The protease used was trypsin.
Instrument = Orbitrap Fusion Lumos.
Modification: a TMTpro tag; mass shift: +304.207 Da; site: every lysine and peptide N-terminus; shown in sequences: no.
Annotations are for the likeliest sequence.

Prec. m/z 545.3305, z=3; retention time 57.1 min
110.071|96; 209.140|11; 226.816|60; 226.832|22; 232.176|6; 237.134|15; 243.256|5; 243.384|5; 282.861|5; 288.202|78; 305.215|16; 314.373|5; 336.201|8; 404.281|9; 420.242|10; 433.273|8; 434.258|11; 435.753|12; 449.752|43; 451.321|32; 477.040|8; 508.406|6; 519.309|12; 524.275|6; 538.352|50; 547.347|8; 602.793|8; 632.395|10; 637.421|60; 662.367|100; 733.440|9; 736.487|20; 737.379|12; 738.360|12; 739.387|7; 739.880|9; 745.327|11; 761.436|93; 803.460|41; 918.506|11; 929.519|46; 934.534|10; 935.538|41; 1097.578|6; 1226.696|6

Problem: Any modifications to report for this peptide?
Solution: Yes. The peptide carries the following: deamidation on N3.

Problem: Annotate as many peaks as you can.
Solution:
* 451.321 = y1
* 538.352 = y2
* 637.421 = y3
* 736.487 = y4
* 434.258 = b1
* 547.347 = b2
* 662.367 = b3
* 761.436 = b4
* 449.752 = b5++
* 733.440 = a4
* 209.140 = internal VH-CO
* 237.134 = internal VH
* 336.201 = internal VHV
* 110.071 = imm(H)
* 305.215 = intact tag

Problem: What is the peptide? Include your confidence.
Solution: EIN[+0.9840]VHVVSK
Match confidence: near certain, 99%
Other contenders: n/a

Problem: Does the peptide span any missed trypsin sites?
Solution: No site was missed.

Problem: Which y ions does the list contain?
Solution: y1, y2, y3 and y4.